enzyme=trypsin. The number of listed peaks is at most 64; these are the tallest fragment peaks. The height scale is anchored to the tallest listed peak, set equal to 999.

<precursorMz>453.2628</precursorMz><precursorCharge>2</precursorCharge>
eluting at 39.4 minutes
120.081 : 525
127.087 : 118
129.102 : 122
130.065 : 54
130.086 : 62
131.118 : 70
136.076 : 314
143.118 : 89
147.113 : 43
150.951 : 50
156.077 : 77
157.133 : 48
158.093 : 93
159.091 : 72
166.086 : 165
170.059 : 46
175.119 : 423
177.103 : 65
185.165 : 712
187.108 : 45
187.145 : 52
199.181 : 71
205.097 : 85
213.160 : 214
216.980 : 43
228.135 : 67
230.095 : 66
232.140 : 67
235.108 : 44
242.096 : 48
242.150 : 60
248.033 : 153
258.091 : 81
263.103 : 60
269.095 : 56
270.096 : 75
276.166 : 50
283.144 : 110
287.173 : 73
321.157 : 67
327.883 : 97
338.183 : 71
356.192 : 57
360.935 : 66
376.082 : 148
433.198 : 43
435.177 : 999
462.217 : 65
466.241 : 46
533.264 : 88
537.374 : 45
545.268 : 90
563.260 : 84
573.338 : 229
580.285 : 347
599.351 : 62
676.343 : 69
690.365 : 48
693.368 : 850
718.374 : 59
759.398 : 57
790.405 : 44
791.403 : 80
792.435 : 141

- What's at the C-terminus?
  Arginine, symbol R.

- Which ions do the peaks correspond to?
  - 136.076: imm Y
- 158.093: y1-17
- 175.119: y1
- 185.165: a2
- 213.160: b2
- 321.157: y2-17
- 338.183: y2
- 356.192: internal-INQ
- 466.241: y3
- 563.260: y4-17
- 580.285: y4
- 676.343: y5-17
- 693.368: y5
- 792.435: y6

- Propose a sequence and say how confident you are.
  #1 LVINQYR: confident, 99%